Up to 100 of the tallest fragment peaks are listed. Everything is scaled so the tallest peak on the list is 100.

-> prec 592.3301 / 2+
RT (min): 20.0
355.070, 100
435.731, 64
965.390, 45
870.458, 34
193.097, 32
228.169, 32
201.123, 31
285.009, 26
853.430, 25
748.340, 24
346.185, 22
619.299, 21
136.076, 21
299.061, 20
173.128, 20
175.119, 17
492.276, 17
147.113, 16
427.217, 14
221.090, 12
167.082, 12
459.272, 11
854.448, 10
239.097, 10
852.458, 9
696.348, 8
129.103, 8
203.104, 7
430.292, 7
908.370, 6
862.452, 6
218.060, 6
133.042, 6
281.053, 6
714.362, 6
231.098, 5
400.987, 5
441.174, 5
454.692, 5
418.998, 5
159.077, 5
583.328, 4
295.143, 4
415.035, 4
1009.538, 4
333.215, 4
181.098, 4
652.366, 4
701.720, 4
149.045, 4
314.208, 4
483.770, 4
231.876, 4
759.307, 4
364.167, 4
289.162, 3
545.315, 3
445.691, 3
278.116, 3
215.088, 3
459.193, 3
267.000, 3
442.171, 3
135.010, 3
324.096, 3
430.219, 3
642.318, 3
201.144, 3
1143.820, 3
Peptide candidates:
1. SLIPNNDVRR | 95%
Mods: none | Monoisotopic mass: 1182.6469 Da | Matched intensity: 31% | Backbone bonds with an ion: 6 of 9 | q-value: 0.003 | Protein match: LRRC37A/B like protein 1 C-terminal domain-containing protein (LOC100063851, A0A9L0T5T2) | Protein positions: 1826-1835 | Neutral mass: 1182.646 Da | Order not shown by the fragments: S1-L2, P4-N6
Ion assignments: {"173.128": "a2", "175.119": "y1", "201.123": "b2", "314.208": "b3", "427.217": "y7-NH3++", "430.292": "y3", "435.731": "y7++", "441.174": "int(PNND)", "492.276": "y8++", "545.315": "y4", "583.328": "precursor-H2O++", "852.458": "y7-H2O", "853.430": "b8", "870.458": "y7", "1009.538": "b9"}
Probable co-eluting peptide: GYGC(cam)EC(cam)LGGGR (2+, m/z 593.24): y3 289.162, y4 346.185, y6 619.299, y7 748.340, y8 908.370, y9 965.390

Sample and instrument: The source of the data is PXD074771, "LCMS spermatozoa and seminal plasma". Sample origin: Equus caballus. Paired proteomic comparison of seminal plasma and spermatozoa fractions obtained from the same ejaculates of adult stallions. The aim is to compare abundance-based functional specialization between the two semen compartments. Ejaculates separated into seminal plasma and sperm pellet; proteins digested and analysed by Vanquish nanoLC with Orbitrap Exploris 240 in DDA mode; Sequest HT search against horse UniProt proteome, 1% FDR. Digestion protease: trypsin. Fragmented by HCD.